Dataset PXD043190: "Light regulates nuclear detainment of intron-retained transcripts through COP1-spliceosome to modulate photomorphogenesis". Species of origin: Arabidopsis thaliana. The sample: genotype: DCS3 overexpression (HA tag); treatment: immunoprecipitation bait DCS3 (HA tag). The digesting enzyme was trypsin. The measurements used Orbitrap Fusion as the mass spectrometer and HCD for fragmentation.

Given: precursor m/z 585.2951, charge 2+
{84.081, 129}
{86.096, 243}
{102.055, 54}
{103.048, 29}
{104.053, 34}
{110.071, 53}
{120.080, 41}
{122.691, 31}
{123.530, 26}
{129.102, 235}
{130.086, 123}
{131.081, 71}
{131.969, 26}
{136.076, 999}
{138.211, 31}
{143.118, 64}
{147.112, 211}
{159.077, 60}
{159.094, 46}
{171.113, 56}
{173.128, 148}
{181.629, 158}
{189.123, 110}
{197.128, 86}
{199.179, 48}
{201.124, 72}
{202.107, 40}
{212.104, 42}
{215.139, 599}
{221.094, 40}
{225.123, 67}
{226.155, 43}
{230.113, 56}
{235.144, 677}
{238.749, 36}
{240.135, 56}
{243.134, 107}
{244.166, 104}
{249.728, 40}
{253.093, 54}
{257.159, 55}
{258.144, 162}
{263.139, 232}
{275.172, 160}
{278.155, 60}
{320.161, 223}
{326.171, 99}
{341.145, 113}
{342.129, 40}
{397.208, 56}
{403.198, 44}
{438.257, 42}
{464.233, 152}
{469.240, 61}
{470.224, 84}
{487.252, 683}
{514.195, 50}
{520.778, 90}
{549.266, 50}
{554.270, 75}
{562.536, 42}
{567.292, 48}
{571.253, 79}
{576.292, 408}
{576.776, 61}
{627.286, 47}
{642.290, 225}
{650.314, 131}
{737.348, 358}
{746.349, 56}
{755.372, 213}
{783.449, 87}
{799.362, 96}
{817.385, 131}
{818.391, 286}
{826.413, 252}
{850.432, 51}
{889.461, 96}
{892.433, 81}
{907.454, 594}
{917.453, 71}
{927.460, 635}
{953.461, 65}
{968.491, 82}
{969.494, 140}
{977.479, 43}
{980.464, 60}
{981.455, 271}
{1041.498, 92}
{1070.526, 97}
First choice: VYGISYPDQK, probability 0.99
Chemical formula: C54H80N12O17 | Calculated mass: 1168.5764 Da | Mass error: -0.7 ppm | Share of listed intensity explained: 51% | Backbone bonds with an ion: 8 of 9 | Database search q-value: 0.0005 | Stretches of unproven order: P7-D8
Fragment ions:
136.08 Imm-Y
487.25 y4
235.14 a2
907.45 y8
576.29 precursor-18^2
737.35 y6
86.10 Imm-L/I
129.10 y1-18
263.14 b2
320.16 b3
147.11 y1
258.14 y2-17
275.17 y2
173.13 internal IS-28
650.31 y5
84.08 Imm-K-17
130.09 y1-17
341.15 internal PDQ
1070.53 y9
470.22 y4-17
201.12 internal IS
143.12 internal GI-28
469.24 y4-18
171.11 internal GI
257.16 y2-18
850.43 y7
221.09 internal YG